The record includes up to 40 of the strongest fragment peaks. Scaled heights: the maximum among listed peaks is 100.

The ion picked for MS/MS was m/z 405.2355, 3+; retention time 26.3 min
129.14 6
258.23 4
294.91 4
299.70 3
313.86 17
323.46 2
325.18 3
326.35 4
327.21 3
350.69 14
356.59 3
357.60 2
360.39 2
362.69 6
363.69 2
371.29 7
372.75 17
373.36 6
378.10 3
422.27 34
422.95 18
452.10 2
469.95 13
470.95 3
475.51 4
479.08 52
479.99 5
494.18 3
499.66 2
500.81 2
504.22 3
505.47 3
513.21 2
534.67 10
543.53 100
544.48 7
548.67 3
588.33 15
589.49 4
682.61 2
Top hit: [Carbamidomethyl]-AELVRPGTSVK
Match probability: 0.85
PTMs: carbamidomethylation on the N-terminus
Chemical formula: C52H92N16O17
Theoretical neutral mass: 1212.6826 Da
Precursor mass error: +1.7 ppm
Backbone bonds with an ion: 5 of 10
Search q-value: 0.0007
Precursor neutral mass: 1212.685 Da
Stretches of unproven order: P6-K11
Ions assigned: 258.23 (b2) | 294.91 (y6(2+)) | 313.86 (b5(2+)) | 371.29 (b3) | 372.75 (y7(2+)) | 422.27 (y8(2+)) | 469.95 (y9-H2O(2+)) | 479.08 (y9(2+)) | 534.67 (b10(2+) or y10-H2O(2+)) | 543.53 (y10(2+)) | 588.33 (y6) | 589.49 (y6 M+1)

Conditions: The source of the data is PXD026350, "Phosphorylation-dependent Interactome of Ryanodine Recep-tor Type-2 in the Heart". The sample analysed here came from Mus musculus. Sample conditions: material: heart ventricle lysate; treatment: anti-RyR2 antibody. Digestion enzyme: trypsin. Instrument: LTQ Orbitrap Discovery (fragmentation by CID). Low-resolution MS/MS; allow 0.5 m/z on fragment masses.